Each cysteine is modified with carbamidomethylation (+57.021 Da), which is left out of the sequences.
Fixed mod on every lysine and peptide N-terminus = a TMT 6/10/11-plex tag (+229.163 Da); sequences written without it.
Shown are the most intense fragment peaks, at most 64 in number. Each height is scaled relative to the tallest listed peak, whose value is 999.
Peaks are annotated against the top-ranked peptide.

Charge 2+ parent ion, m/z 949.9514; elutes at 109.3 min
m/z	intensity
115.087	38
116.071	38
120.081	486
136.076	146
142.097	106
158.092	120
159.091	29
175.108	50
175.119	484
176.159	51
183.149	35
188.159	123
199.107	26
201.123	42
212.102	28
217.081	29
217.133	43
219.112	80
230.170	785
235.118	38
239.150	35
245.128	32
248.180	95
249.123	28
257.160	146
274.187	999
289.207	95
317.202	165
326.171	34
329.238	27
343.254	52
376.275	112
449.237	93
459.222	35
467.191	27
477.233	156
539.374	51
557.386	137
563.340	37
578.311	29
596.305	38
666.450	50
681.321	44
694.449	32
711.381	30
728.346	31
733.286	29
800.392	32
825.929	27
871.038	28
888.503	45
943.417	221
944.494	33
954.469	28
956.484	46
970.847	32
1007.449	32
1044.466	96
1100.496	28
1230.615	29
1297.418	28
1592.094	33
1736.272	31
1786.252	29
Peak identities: 175.119 (y1 +R), 274.187 (y2 +V), 956.484 (y8), 317.202 (b1 +S), 477.233 (b2 +C), 681.321 (b4 +FG), 943.417 (b6 +FD), 1044.466 (b7 +T), 158.092 (y1-NH3), 257.160 (y2-NH3), 459.222 (b2-H2O), 289.207 (a1), 449.237 (a2), 596.305 (a3), 217.081 (int DT), 219.112 (int FA), 249.123 (int TF), 467.191 (int FGFD), 120.081 (Imm-F), 230.170 (intact tag)
Top hit: SCFGFDTFFATDVR (0.99)
Mods: only the fixed ones; Explained intensity: 67%

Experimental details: Digestion of the proteins employed trypsin. Data were collected with HCD fragmentation on Q Exactive.